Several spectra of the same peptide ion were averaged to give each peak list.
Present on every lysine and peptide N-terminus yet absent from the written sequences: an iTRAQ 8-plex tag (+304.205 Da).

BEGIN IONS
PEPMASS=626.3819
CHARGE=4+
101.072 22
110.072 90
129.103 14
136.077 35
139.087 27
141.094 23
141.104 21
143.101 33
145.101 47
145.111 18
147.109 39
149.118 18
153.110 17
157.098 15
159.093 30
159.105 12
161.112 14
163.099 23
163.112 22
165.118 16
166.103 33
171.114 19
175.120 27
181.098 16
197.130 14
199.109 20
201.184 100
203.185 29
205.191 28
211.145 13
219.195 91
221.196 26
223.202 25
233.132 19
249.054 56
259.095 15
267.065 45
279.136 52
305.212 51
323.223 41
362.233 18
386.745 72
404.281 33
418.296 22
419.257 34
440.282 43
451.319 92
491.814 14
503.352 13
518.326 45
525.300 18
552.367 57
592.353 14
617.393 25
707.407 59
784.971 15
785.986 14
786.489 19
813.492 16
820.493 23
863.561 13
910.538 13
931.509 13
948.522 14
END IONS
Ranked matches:
1. NVVLDKSFGAPTITK | 99%
PTMs: only the fixed ones; Elemental formula: C93[13C]21H192N27[15N]3O31; Share of listed intensity explained: 19%
Ions assigned:
305.212  tag ion
419.257  b1
451.319  y1
518.326  b2
552.367  y2
617.393  b3
784.971  b9++
820.493  b10++
863.561  y5
910.538  b12-H2O++

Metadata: Species sampled: Escherichia coli. Fragmentation: HCD.